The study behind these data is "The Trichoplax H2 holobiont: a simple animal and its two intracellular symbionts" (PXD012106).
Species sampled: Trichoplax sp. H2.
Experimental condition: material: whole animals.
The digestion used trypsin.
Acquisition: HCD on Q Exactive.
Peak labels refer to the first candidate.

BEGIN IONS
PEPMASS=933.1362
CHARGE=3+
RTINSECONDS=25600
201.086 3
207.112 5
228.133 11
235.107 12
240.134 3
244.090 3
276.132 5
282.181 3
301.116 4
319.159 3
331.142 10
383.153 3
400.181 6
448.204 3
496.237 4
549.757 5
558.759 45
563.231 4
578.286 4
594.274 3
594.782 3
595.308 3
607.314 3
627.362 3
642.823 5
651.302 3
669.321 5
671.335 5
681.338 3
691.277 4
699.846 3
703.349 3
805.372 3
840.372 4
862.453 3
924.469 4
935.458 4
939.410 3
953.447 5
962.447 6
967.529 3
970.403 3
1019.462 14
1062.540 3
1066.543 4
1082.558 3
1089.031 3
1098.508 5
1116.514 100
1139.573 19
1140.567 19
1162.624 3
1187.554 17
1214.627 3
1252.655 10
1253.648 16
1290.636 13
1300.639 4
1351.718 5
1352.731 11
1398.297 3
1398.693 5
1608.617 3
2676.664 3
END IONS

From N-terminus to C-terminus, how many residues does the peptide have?
Residues: 27.

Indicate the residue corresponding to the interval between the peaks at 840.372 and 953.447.
That is a gap of 113.075, so it matches leucine or isoleucine (L/I) (residue mass 113.084).

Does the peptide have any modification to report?
Modifications to report: none.

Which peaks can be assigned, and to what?
319.159 y3+, 448.204 y4+, 563.231 y5+, 691.277 y6+, 962.447 y9+, 1019.462 y10+, 1116.514 y11+, 558.759 y11++, 1187.554 y12+, 594.274 y12++, 1300.639 y13+, 235.107 b2+, 578.286 b5+, 840.372 b7+, 953.447 b8+, 1066.543 b9+, 1398.693 b13+, 1098.508 y11-H2O+, 549.757 y11-H2O++, 935.458 b8-H2O+, 207.112 a2+, 201.086 int. AE, 244.090 int. QD, 276.132 int. FAG, 282.181 int. LAP

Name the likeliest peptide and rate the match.
YAETLFDILFAGGVLAPGGTLQDEGDK - 99%

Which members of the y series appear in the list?
y3, y4, y5, y6, y9, y10, y11, y12 and y13.

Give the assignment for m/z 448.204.
The ion at m/z 448.204 is y4+, corresponding to the last 4 residues (EGDK), charge 1+.

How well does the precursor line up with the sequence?
Calc. m/z 933.1359, error +0.3 ppm.